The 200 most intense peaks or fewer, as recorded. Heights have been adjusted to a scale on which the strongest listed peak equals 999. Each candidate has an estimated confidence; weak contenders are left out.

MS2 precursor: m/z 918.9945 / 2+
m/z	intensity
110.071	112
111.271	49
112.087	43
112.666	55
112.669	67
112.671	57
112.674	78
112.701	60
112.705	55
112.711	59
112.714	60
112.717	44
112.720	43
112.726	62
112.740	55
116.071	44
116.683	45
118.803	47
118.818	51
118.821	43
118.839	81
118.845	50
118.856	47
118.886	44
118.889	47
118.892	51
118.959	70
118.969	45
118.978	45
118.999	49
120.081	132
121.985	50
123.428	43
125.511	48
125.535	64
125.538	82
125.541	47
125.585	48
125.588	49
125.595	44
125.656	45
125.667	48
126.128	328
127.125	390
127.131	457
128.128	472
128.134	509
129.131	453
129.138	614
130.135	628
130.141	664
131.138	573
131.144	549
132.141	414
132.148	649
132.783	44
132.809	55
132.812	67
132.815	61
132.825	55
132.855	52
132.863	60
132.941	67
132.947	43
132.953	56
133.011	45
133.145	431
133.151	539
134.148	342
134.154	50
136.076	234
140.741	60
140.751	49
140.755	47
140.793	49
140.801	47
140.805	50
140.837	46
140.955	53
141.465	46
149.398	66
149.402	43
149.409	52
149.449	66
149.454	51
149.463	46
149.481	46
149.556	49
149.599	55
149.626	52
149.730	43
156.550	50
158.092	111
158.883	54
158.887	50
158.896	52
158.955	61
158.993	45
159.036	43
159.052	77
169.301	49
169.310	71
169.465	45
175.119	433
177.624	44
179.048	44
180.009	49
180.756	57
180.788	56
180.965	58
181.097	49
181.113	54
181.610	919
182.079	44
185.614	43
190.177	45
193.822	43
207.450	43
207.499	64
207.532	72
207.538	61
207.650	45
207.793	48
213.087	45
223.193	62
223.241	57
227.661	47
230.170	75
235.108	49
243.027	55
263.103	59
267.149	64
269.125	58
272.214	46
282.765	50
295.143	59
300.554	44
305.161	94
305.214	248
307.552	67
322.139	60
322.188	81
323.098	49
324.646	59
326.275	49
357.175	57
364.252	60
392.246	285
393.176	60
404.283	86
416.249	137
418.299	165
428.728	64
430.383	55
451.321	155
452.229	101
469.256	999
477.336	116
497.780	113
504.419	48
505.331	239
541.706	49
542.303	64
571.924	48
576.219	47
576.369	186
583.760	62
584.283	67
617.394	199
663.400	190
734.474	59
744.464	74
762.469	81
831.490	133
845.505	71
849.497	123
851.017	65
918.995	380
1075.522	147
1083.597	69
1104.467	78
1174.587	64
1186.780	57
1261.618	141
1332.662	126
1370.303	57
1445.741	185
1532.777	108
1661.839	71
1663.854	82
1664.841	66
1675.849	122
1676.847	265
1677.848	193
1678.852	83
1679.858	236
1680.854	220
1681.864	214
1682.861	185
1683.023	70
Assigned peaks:
175.119: y1
322.188: y2
469.256: y3
584.283: y4
1075.522: y9
1174.587: y10
1261.618: y11
1332.662: y12
1445.741: y13
392.246: b1
505.331: b2
576.369: b3
663.400: b4
762.469: b5
849.497: b6
1083.597: b8
158.092: y1-NH3
305.161: y2-NH3
452.229: y3-NH3
744.464: b5-H2O
831.490: b6-H2O
364.252: a1
477.336: a2
734.474: a5
918.995: precursor 2+
322.139: SYA internal
357.175: AAVD internal
393.176: SYAA internal
112.087: Imm-R-NH3
120.081: Imm-F
136.076: Imm-Y
305.214: cleaved tag
126.128: tag reporter
127.125: tag reporter
127.131: tag reporter
128.128: tag reporter
128.134: tag reporter
129.131: tag reporter
129.138: tag reporter
130.135: tag reporter
130.141: tag reporter
131.138: tag reporter
131.144: tag reporter
132.141: tag reporter
132.148: tag reporter
133.145: tag reporter
133.151: tag reporter
134.148: tag reporter
134.154: tag reporter
Proposed sequence: [TMTpro]-SLASVSYAAVDFFR
Match confidence: near certain, 99%
Mods: a TMTpro tag on the N-terminus; Chemical formula: C79[13C]7H130N18[15N]2O24; Monoisotopic mass: 1835.9742 Da; Precursor mass error: +0.1 ppm; Bonds covered: 11 of 13; Species: Homo sapiens; Precursor neutral mass: 1835.974 Da; Order not shown by the fragments: Y7-A8, A9-V10

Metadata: Biological source: Homo sapiens. The sample: material: Merkel cell carcinoma cells. The digesting enzyme was trypsin. Instrument and fragmentation method: Orbitrap Eclipse, HCD.